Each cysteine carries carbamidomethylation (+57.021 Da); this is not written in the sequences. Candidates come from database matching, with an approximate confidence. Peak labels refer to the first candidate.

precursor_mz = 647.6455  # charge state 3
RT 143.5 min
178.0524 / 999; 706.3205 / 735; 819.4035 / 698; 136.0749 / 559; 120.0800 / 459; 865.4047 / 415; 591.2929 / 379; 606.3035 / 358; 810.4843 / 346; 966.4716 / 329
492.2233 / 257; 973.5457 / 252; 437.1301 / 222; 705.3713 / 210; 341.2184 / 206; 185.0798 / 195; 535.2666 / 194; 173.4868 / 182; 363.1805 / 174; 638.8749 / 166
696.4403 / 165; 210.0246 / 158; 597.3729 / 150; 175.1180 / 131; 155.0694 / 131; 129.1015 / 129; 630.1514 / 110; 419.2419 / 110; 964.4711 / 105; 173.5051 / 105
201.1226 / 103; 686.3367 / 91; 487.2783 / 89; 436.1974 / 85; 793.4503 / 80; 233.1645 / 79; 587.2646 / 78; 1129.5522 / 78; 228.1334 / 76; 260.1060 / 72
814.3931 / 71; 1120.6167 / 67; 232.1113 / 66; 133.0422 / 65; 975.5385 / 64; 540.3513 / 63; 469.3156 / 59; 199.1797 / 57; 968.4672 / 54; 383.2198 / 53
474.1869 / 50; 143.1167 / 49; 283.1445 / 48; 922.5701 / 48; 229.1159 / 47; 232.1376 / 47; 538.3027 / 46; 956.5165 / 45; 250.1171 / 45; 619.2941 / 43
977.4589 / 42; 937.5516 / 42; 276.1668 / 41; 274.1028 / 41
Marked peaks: 175.1180 y1 +R, 276.1668 y2 +T, 436.1974 y3 +C, 535.2666 y4 +V, 606.3035 y5 +A, 705.3713 y6 +V, 865.4047 y7 +C, 964.4711 y8 +V, 274.1028 b3 +ASD, 474.1869 b5 +AE, 587.2646 b6 +L, 686.3367 b7 +V, 814.3931 b8 +Q, 977.4589 b9 +Y, 619.2941 y10-18(2+), 341.2184 internal-LVQ, 133.0422 Imm-C(cam), 136.0749 Imm-Y
Potential peptides:
  ASDAELVQYVCVAVCTR [0.99]
Mods: only the fixed ones | Elemental formula: C81H133N23O28S2 | Theoretical neutral mass: 1939.9132 Da | Precursor mass error: +0.8 ppm | Bonds covered: 13 of 16 | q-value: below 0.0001 | Taxon: Mus musculus
Looks chimeric with: KQLVAGVNYFLDVEMGR [z=3] - 363.1805 y3, 469.3156 b4, 492.2233 y4, 540.3513 b5, 591.2929 y5, 597.3729 b6, 696.4403 b7, 706.3205 y6, 810.4843 b8, 819.4035 y7, 966.4716 y8, 973.5457 b9, 1120.6167 b10

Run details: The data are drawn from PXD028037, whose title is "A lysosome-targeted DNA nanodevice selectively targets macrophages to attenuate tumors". Source species: Mus musculus. For digestion, trypsin was used. Instrument used: Orbitrap Fusion Lumos. Fragmentation used: HCD.